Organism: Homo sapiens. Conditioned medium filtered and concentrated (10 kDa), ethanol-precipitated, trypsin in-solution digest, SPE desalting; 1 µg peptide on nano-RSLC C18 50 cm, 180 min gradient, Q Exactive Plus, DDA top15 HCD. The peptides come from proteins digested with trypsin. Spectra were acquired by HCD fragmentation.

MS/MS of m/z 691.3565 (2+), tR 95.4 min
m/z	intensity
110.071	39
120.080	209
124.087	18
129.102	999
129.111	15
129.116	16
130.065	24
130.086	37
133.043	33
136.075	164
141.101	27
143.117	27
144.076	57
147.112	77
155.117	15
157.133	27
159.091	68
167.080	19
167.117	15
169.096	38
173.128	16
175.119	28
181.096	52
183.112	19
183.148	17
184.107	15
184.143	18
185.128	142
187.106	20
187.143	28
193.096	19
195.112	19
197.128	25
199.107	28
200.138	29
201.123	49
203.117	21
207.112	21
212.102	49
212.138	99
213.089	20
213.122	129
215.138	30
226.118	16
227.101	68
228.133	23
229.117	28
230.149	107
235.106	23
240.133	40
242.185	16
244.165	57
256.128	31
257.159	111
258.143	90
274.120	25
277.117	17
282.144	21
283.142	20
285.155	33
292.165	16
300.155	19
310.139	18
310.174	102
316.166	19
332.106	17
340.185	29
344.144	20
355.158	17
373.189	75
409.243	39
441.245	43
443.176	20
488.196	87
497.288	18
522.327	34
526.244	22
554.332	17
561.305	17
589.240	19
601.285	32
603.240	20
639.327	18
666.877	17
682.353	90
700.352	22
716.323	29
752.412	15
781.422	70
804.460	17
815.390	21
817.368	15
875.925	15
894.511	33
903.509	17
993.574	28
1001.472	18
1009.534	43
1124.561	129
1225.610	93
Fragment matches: y1 +K = 147.11, y2 +Y = 310.17, y3 +V = 409.24, y4 +L = 522.33, y5 +C(cam) = 682.35, y6 +V = 781.42, y7 +L = 894.51, y8 +D = 1009.53, y9 +D = 1124.56, y10 +T = 1225.61, b2 +(cam)-VT = 258.14, b4 +DD = 488.20, b5 +L = 601.29, b6 +V = 700.35, y1-17 = 130.09, y2-18 = 292.17, b2-18 = 240.13, b3-18 = 355.16, a1 = 129.10, a2 = 230.15, int DL-28 = 201.12, int DL = 229.12, int C(cam)L = 274.12, int TDD = 332.11, int DDL = 344.14, int LVC(cam) = 373.19, immonium C(cam) = 133.04, immonium Y = 136.08
Rank 1: (cam)-VTDDLVC(cam)LVYK (confidence 85%)
Mods: carbamidomethylation on the N-terminus and carbamidomethylation on C7
Chemical formula: C61H100N14O20S
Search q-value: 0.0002
Taxon: Homo sapiens
Neutral mass: 1380.698 Da